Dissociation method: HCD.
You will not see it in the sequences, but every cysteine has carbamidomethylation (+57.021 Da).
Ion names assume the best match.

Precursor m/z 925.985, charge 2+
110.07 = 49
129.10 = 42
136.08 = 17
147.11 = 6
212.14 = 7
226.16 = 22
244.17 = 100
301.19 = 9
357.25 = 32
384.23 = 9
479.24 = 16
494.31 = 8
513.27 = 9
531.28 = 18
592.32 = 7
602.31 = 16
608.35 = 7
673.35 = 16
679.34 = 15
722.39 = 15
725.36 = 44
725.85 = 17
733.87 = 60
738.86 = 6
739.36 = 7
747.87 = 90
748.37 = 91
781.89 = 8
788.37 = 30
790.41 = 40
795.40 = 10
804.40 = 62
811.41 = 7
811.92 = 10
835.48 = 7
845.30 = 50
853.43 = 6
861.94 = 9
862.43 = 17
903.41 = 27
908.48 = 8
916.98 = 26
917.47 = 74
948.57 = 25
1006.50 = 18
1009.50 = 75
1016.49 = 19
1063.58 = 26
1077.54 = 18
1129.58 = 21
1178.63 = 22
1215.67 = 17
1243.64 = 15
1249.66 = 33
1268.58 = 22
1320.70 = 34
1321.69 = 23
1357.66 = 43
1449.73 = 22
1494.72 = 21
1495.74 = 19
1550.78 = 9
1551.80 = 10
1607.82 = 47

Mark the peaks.
* 147.11 = y1
* 244.17 = y2
* 357.25 = y3
* 494.31 = y4
* 608.35 = y5
* 722.39 = y6
* 835.48 = y7
* 948.57 = y8
* 1063.58 = y9
* 1178.63 = y10
* 1249.66 = y11
* 1320.70 = y12
* 1449.73 = y13
* 725.36 = y13++
* 1550.78 = y14
* 811.41 = y15++
* 861.94 = y16++
* 301.19 = b3
* 531.28 = b5
* 602.31 = b6
* 673.35 = b7
* 788.37 = b8
* 903.41 = b9
* 1016.49 = b10
* 1129.58 = b11
* 1243.64 = b12
* 1357.66 = b13
* 679.34 = b13++
* 1494.72 = b14
* 747.87 = b14++
* 1607.82 = b15
* 804.40 = b15++
* 129.10 = y1-H2O
* 226.16 = y2-H2O
* 853.43 = y16-NH3++
* 212.14 = b2-H2O
* 384.23 = b4-H2O
* 513.27 = b5-H2O
* 738.86 = b14-H2O++
* 739.36 = b14-NH3++
* 795.40 = b15-H2O++
* 916.98 = precursor-H2O++
* 917.47 = precursor-NH3++
* 479.24 = int. INNH
* 110.07 = H immonium
* 748.37 = b14++ M+1
* 811.92 = y15++ M+1
* 862.43 = y16++ M+1
* 1551.80 = y14 M+1

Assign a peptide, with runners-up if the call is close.
KTATEAADDIINNHLPK
Certainty: very strong, 99%